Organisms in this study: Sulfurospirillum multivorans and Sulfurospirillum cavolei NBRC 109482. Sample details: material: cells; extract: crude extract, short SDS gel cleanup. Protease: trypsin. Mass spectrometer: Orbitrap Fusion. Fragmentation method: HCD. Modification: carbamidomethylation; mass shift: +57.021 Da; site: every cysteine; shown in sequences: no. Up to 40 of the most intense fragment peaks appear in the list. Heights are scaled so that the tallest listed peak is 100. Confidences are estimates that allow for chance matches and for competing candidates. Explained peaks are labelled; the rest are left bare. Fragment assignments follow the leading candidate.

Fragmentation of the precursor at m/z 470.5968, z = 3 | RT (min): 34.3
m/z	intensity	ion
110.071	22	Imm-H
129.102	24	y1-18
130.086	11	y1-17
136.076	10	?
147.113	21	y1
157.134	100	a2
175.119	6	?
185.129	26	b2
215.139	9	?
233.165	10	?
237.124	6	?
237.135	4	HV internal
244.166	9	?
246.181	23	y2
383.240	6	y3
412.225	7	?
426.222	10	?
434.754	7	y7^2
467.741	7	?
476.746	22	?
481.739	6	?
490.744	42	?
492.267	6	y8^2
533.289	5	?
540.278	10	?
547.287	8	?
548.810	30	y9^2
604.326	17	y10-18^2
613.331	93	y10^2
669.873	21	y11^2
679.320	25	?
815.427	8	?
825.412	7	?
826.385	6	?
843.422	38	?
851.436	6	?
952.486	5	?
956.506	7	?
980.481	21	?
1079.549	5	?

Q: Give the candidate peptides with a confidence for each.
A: ALELDRESLHVK, high, 99%

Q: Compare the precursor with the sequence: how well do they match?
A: m/z calculated: 470.5964. Resulting error: +0.8 ppm.

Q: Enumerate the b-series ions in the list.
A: b2.

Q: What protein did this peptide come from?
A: Pyridoxine 5'-phosphate synthase (pdxJ, A0AA86DZK6, Sulfurospirillum multivorans), residues 176 to 187.

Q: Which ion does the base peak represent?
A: Peak at m/z 157.134, assigned a2: the first 2 residues (AL), charge 1+, minus CO.